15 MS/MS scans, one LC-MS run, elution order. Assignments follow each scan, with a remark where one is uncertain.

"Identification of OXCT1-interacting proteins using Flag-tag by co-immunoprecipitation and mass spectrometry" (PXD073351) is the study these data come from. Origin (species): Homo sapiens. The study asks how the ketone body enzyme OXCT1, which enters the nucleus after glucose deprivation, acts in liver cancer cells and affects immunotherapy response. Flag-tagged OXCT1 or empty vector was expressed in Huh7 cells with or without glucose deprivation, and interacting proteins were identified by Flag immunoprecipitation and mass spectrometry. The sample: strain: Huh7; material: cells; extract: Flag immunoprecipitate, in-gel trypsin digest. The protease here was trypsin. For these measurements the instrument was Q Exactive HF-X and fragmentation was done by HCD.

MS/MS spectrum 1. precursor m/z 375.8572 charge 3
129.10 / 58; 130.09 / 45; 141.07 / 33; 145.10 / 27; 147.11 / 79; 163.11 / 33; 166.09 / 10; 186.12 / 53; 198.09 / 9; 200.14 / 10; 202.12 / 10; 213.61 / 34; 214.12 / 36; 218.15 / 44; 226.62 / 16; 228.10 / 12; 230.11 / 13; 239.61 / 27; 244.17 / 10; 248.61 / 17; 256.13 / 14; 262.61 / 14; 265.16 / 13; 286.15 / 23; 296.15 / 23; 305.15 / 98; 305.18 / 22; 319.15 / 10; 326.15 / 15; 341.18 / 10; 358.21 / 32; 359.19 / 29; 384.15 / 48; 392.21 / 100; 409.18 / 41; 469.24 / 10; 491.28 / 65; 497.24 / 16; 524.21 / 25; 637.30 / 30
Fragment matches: 147.11 y1+ +K | 244.17 y2+ +P | 359.19 y7++ | 409.18 b4+ | 248.61 b5++ +S | 305.15 b6++ +I | 129.10 y1-H2O+ | 130.09 y1-NH3+ | 239.61 b5-H2O++ | 296.15 b6-H2O++ | 256.13 int. GTP
First choice: SHSPSIDGTPK (prob. 55%)

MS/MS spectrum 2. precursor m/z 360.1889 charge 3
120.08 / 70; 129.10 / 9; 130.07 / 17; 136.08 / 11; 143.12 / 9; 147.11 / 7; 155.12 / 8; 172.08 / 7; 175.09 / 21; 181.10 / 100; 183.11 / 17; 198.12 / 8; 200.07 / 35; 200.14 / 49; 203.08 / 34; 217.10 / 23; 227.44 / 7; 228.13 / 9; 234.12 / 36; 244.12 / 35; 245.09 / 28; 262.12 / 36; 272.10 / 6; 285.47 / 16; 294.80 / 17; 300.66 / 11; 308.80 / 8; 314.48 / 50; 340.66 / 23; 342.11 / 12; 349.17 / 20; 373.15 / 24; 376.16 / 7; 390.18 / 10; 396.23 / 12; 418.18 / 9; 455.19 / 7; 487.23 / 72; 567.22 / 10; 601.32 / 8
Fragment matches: 147.11 y1+ +K | 228.13 b2+ +NL | 487.23 b4+ +MQ | 129.10 y1-H2O+ | 200.14 a2+
First choice: NLMQLNM(+15.99)AK (prob. 40%)

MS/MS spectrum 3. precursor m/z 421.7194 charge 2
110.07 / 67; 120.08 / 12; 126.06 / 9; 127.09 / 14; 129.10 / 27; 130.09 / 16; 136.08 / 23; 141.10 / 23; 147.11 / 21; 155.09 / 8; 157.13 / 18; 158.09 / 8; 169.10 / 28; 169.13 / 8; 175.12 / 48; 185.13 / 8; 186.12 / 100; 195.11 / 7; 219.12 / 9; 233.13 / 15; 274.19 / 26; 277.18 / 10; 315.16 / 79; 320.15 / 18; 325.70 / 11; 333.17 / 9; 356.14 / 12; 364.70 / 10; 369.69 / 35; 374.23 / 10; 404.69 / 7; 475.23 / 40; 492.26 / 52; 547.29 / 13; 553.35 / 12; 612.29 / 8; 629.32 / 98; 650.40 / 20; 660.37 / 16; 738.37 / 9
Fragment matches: 175.12 y1+ +R | 274.19 y2+ +V | 492.26 y4+ +SM | 629.32 y5+ +H | 315.16 y5++ | 158.09 y1-NH3+ | 475.23 y4-NH3+ | 612.29 y5-NH3+ | 333.17 b4-H2O+ | 129.10 a2+ | 186.12 a3+ | 356.14 int. HSM | 110.07 imm(H)
First choice: GVGHSMVR (prob. 70%); alternatively GGVHSMVR (prob. 20%)
The order of two neighbouring residues is in doubt.

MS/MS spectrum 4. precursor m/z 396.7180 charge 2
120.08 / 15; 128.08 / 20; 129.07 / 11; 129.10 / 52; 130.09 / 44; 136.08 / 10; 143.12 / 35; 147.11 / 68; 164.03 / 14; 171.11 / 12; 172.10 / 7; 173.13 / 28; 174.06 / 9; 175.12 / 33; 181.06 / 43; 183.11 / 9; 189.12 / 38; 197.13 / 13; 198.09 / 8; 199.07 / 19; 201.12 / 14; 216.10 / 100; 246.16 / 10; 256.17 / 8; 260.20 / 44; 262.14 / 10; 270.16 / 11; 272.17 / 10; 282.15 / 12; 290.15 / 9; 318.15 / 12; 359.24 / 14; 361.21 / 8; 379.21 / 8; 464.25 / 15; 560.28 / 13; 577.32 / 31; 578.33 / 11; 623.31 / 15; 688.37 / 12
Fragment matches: 147.11 y1+ +K | 260.20 y2+ +L | 464.25 y4+ +M(+15.99)G | 129.10 y1-H2O+ | 130.09 y1-NH3+ | 183.11 b2-NH3+
First choice: KAEM(+15.99)GLK (prob. 70%)

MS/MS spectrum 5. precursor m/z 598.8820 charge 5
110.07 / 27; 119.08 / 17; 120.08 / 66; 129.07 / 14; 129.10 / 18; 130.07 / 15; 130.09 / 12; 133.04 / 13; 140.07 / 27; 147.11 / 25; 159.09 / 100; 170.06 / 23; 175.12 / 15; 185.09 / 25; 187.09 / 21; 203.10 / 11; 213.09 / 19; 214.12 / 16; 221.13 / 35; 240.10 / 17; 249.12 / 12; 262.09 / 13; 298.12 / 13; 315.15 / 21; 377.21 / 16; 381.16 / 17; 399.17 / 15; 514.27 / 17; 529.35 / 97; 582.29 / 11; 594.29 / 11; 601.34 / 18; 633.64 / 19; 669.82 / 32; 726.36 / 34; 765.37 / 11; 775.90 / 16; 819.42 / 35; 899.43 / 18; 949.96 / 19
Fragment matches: 147.11 y1+ +K | 377.21 y3+ +TE | 514.27 y4+ +H | 765.37 y6+ +NH | 669.82 y11++ | 726.36 y12++ +L | 775.90 y13++ +V | 819.42 y14++ +S | 899.43 y15++ +C(+57.02) | 949.96 y16++ +T | 633.64 y16+++ | 129.10 y1-H2O+ | 130.09 y1-NH3+ | 249.12 y4-NH3++ | 213.09 b2-H2O+ | 399.17 b3-H2O+ | 203.10 a2+ | 262.09 int. TC(+57.02) | 315.15 int. WQ | 110.07 imm(H) | 120.08 imm(F) | 133.04 imm(C(cam)) | 159.09 imm(W)
First choice: ETWQQGNTFTC(+57.02)SVLHEGLHNHHTEK (prob. 90%)
Calculated monoisotopic mass: 2989.3526 Da
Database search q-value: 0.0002
Residues the ladder does not order: E1-F9, H15-H19, N20-H21, T23-E24

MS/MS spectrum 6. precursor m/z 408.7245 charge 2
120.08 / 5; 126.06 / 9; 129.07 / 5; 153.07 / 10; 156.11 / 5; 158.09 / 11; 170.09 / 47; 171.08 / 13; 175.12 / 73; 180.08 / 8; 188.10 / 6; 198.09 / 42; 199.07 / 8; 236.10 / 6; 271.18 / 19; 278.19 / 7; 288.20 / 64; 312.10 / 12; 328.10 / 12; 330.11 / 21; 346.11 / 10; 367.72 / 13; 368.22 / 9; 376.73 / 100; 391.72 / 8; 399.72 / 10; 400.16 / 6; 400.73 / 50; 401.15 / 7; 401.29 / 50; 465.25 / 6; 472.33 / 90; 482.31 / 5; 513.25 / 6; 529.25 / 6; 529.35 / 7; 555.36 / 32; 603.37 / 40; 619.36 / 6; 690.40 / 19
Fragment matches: 175.12 y1+ +R | 288.20 y2+ +L | 401.29 y3+ +I | 529.25 b5+ | 158.09 y1-NH3+ | 271.18 y2-NH3+ | 465.25 b5-CH4SO+ | 376.73 precursor-CH4SO++ | 399.72 precursor-H2O++
First choice: GPM(+15.99)NILR (prob. 95%)
Calculated monoisotopic mass: 815.4324 Da
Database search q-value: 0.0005
Residues the ladder does not order: G1-N4

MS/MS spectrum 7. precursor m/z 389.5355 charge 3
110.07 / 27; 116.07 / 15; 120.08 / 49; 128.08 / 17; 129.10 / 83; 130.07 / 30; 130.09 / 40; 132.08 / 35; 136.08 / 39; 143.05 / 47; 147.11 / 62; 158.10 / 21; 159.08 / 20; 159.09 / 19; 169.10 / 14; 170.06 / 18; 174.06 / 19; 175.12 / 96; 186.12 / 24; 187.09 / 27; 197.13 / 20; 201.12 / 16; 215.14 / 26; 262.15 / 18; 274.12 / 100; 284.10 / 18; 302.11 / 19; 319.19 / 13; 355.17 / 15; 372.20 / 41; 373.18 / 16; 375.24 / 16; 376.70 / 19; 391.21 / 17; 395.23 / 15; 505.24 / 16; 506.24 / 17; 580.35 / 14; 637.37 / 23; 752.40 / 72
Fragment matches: 175.12 y1+ +R | 375.24 y3+ +TV | 637.37 y5+ +YV | 752.40 y6+ +D | 376.70 y6++ | 158.10 y1-NH3+ | 201.12 a2+ | 136.08 imm(Y) | 159.09 imm(W)
First choice: EVWDYVTVR (prob. 95%)
Calculated monoisotopic mass: 1165.5768 Da
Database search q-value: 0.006
Residues the ladder does not order: E1-W3, Y5-V6, T7-V8

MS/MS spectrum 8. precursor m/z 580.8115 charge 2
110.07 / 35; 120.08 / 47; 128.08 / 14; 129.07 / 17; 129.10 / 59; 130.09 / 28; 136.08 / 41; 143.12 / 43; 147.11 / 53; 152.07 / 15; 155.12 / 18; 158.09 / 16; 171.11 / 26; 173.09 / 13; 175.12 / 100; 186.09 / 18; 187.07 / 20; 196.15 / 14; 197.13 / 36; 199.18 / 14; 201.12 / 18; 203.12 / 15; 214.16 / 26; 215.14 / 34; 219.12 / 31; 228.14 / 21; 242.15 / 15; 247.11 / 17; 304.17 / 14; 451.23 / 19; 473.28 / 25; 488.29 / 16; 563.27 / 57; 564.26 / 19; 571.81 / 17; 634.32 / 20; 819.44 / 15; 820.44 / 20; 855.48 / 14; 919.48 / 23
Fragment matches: 147.11 y1+ +K | 488.29 y4+ +NNL | 919.48 y8+ | 242.15 b2+ +QL | 129.10 y1-H2O+ | 130.09 y1-NH3+ | 214.16 a2+ | 571.81 precursor-H2O++
First choice: QLANM(+15.99)VNNLK (prob. 90%)
Calculated monoisotopic mass: 1159.6019 Da
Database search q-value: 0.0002
Residues the ladder does not order: Q1-L2, A3-V6, N7-L9

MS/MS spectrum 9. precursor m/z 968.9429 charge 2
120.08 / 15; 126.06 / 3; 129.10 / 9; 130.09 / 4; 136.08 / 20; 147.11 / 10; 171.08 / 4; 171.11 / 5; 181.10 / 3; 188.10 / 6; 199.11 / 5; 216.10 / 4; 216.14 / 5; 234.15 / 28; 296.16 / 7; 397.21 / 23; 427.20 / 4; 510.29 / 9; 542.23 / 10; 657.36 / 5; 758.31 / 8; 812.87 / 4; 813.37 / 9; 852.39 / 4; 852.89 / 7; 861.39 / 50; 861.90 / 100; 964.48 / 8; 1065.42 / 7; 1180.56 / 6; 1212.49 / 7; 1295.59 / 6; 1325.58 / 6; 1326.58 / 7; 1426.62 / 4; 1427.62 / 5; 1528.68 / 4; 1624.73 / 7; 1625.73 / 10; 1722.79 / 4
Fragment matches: 147.11 y1+ +K | 234.15 y2+ +S | 397.21 y3+ +Y | 510.29 y4+ +L | 657.36 y5+ +F | 964.48 y8+ +GSY | 1180.56 y10+ +TD | 1295.59 y11+ +D | 1426.62 y12+ +M | 1624.73 y14+ +PT | 812.87 y14++ | 861.39 y15++ +P | 216.10 b2+ +NT | 129.10 y1-H2O+ | 130.09 y1-NH3+ | 216.14 y2-H2O+ | 852.39 y15-H2O++ | 188.10 a2+ | 171.11 int. TP-CO | 181.10 int. TP-H2O | 199.11 int. TP | 296.16 int. TPP | 427.20 int. PPTM | 542.23 int. PPTMD | 120.08 imm(F) | 136.08 imm(Y) | 852.89 y15-H2O++ 13C | 861.90 y15++ 13C | 1427.62 y12+ 13C | 1625.73 y14+ 13C
First choice: NTPPTMDTDGSYFLYSK (prob. 99%)
Calculated monoisotopic mass: 1935.8560 Da
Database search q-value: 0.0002
Residues the ladder does not order: N1-T2, P4-T5, T8-D9, G10-Y12

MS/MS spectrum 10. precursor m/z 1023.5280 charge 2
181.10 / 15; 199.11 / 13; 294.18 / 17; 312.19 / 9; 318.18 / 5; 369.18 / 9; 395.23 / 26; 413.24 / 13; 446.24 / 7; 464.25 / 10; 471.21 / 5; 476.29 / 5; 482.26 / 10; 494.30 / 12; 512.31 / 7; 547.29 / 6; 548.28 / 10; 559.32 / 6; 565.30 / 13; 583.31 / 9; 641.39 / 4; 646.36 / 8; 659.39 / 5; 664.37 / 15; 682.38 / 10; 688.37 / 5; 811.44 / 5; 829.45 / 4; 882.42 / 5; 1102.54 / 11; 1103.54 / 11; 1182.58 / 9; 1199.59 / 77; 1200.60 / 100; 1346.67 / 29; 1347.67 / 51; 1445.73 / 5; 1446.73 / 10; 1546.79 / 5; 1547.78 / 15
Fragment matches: 318.18 y3+ +GNK | 446.24 y4+ +Q | 559.32 y5+ +L | 688.37 y6+ +E | 1102.54 y10+ | 1199.59 y11+ +P | 1346.67 y12+ +F | 1445.73 y13+ +V | 1546.79 y14+ +T | 1182.58 y11-NH3+ | 369.18 b4-H2O+ | 482.26 b5-H2O+ | 583.31 b6-H2O+ | 682.38 b7-H2O+ | 829.45 b8-H2O+ | 294.18 int. PTL-H2O | 312.19 int. PTL | 413.24 int. TPTL | 512.31 int. PTLTV | 1103.54 y10+ 13C | 1200.60 y11+ 13C
First choice: STPTLTVFPPSTEELQGNK (prob. 99%)
Calculated monoisotopic mass: 2045.0317 Da
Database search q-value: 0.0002
Residues the ladder does not order: S1-L5, P10-E13, G17-K19

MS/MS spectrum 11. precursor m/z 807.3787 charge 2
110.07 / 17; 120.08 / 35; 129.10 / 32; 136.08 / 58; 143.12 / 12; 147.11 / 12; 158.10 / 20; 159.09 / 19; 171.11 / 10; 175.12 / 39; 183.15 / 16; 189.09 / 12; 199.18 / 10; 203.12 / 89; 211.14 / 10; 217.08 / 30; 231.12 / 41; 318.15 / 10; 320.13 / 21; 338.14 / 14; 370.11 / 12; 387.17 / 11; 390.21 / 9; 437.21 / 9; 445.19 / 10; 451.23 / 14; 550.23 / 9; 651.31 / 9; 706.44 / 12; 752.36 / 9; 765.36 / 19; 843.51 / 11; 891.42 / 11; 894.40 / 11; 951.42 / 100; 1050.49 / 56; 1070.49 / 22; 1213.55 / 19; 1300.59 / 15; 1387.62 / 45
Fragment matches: 175.12 y1+ +R | 752.36 y6+ | 1070.49 y9+ +GNF | 217.08 b2+ +SE | 445.19 b4+ +LD | 189.09 a2+ | 120.08 imm(F)
First choice: SELDVGNFAEEFTR (prob. 90%)
Calculated monoisotopic mass: 1612.7369 Da
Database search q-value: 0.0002
Residues the ladder does not order: S1-E2, L3-D4, G6-F8, A9-T13

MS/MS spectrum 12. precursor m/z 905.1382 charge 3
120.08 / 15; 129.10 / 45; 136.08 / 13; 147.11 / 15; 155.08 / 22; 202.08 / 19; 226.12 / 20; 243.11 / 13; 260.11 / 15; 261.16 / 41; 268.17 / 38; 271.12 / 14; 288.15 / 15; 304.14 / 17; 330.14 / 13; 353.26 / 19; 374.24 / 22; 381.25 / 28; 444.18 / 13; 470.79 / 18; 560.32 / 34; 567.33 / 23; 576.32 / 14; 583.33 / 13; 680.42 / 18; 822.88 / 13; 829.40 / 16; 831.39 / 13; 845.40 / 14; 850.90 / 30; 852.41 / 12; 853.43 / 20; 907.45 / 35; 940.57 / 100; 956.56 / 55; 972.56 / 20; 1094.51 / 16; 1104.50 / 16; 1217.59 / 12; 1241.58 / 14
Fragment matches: 147.11 y1+ +K | 261.16 y2+ +N | 374.24 y3+ +I | 560.32 y4+ +W | 940.57 y8+ | 470.79 y8++ | 304.14 b2+ +M(+15.99)R | 829.40 b6+ | 1104.50 b8+ +M(+15.99)Q | 1217.59 b9+ +I | 129.10 y1-H2O+ | 268.17 int. IPG | 330.14 int. SNQ | 381.25 int. IPGL | 444.18 int. NSNQ | 567.33 int. PGLIW | 680.42 int. PGLIWI
First choice: M(+15.99)RPWLEM(+15.99)QINSNQIPGLIWINK (prob. 80%); alternatively MRPW(+15.99)LEM(+15.99)QINSNQIPGLIWINK (prob. 5%)
Same sequence; the site is what is uncertain.

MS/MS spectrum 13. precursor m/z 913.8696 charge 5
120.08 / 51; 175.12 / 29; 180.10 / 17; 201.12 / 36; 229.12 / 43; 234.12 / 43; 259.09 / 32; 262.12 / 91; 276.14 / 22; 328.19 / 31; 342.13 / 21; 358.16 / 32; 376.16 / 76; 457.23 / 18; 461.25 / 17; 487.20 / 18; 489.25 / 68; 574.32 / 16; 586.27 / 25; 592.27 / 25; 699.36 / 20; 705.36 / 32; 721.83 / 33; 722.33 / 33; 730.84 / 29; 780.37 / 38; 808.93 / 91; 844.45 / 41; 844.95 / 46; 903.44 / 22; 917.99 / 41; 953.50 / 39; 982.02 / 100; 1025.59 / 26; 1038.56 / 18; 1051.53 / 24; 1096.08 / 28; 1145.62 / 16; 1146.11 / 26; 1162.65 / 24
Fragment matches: 175.12 y1+ +R | 574.32 y4+ +YVH | 1025.59 y8+ | 1162.65 y9+ +H | 808.93 y13++ | 844.45 y14++ +A | 917.99 y15++ +F | 953.50 y16++ +A | 982.02 y17++ +G | 1038.56 y18++ +I | 1096.08 y19++ +D | 1145.62 y20++ +V | 262.12 b2+ +NF | 376.16 b3+ +N | 489.25 b4+ +L | 903.44 b16++ | 730.84 b13-H2O++ | 780.37 b14-H2O++ | 234.12 a2+ | 461.25 a4+ | 201.12 int. TV | 229.12 int. VE | 259.09 int. EE | 276.14 int. GAF | 328.19 int. VVE | 342.13 int. PED | 358.16 int. EVE | 457.23 int. VEVE | 487.20 int. EVEE | 592.27 int. PEDIH | 705.36 int. PEDIHI | 120.08 imm(F) | 844.95 y14++ 13C | 1146.11 y20++ 13C
First choice: NFNLPMC(+57.02)KAAETTVVEVEEIVDIGAFAPEDIHIPQIYVHR (prob. 90%)
Calculated monoisotopic mass: 4564.2771 Da
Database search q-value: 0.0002
Residues the ladder does not order: N1-F2, P5-E16, V17-I20, P28-I31, I33-I36, Y37-H39

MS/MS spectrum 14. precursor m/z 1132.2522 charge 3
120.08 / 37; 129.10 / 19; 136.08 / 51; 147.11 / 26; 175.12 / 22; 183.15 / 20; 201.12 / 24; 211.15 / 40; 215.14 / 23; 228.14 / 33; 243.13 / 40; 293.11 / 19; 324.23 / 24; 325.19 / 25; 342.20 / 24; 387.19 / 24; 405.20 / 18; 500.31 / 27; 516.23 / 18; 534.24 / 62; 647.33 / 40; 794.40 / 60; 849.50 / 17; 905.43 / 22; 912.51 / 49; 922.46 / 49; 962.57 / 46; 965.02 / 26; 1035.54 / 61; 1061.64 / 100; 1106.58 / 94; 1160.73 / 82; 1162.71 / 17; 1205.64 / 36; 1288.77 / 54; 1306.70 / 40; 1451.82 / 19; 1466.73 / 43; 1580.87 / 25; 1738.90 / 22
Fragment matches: 147.11 y1+ +K | 405.20 y3+ +EE | 534.24 y4+ +E | 647.33 y5+ +I | 794.40 y6+ +F | 922.46 y7+ +Q | 1035.54 y8+ +L | 1106.58 y9+ +A | 1205.64 y10+ +V | 1306.70 y11+ +T | 1466.73 y12+ +C(+57.02) | 243.13 b2+ +EL | 342.20 b3+ +V | 962.57 b9+ | 1061.64 b10+ +V | 1288.77 b12+ +VQ | 1451.82 b13+ +Y | 1580.87 b14+ +E | 965.02 b17++ +SNF | 129.10 y1-H2O+ | 387.19 y3-H2O+ | 516.23 y4-H2O+ | 905.43 y7-NH3+ | 215.14 a2+ | 201.12 int. LS | 228.14 int. VQ | 293.11 int. YE | 120.08 imm(F) | 136.08 imm(Y)
First choice: ELVVALSHLVVQYESNFC(+57.02)TVALQFIEEEK (prob. 95%); alternatively LEVVALSHLVVQYESNFC(+57.02)TVALQFIEEEK (prob. 5%)
The order of two neighbouring residues is in doubt.
Calculated monoisotopic mass: 3393.7166 Da
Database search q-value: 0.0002
Residues the ladder does not order: E1-L2, V4-L9, V11-Q12, S15-F17

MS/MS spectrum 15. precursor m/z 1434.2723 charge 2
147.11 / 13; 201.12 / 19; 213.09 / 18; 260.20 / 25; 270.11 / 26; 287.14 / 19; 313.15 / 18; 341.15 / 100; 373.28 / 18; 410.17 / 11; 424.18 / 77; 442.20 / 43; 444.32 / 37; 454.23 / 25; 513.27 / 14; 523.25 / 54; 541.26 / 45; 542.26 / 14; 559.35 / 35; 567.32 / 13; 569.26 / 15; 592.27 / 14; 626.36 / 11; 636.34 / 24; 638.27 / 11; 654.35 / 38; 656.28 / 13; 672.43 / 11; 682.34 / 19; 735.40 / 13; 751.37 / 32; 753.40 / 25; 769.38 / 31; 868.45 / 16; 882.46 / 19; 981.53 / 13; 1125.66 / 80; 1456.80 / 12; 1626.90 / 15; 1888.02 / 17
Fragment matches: 147.11 y1+ +K | 260.20 y2+ +L | 373.28 y3+ +L | 444.32 y4+ +A | 559.35 y5+ +D | 672.43 y6+ +I | 1125.66 y10+ | 569.26 b6+ | 769.38 b8+ +TV | 882.46 b9+ +L | 981.53 b10+ +V | 751.37 b8-H2O+ | 201.12 a2+ | 541.26 a6+ | 270.11 int. PDG | 341.15 int. PEN | 442.20 int. PDGAT | 454.23 int. IPEN | 567.32 int. PENLI | 682.34 int. PENLID
First choice: DIPDGATVLVGGFGLC(+57.02)GIPENLIDALLK (prob. 90%)
Calculated monoisotopic mass: 2866.5150 Da
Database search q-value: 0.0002
Residues the ladder does not order: D1-A6, T7-V8, G11-I18, P19-L22